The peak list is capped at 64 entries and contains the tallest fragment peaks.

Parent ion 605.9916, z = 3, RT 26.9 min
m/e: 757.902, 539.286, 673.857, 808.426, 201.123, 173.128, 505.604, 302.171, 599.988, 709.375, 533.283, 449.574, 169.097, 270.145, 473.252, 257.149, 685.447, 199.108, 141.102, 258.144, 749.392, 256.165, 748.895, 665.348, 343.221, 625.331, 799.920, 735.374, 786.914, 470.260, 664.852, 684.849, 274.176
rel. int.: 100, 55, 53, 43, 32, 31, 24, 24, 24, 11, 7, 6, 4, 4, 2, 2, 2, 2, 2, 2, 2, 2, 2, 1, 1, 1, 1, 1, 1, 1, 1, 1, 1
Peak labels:
- 757.902: y14++
- 539.286: y15+++
- 673.857: y12++
- 808.426: y15++
- 201.123: b2+
- 173.128: a2+
- 505.604: y14+++
- 302.171: b3+
- 599.988: prec-H2O+++
- 709.375: y13++
- 169.097: int. PA
- 270.145: int. TPA
- 199.108: int. TP
- 141.102: int. PA-CO
- 749.392: y14-NH3++
- 748.895: y14-H2O++
- 665.348: y12-NH3++
- 343.221: y6++
- 625.331: y11++
- 799.920: y15-NH3++
- 470.260: b5+
- 664.852: y12-H2O++
- 274.176: a3+
Candidate: SITPAPGTYNEPRTALK (prob. 90%)
Molecular formula: C80H130N22O26; Precursor mass error: +0.2 ppm; Matched intensity: 94%; Order taken from the database: S1-I2, G7-E11, P12-K17

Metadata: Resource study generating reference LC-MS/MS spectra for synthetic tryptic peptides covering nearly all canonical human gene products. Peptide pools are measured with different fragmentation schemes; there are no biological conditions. Sample details: run type: standard. How were the ions fragmented? By HCD. Material: synthetic peptides.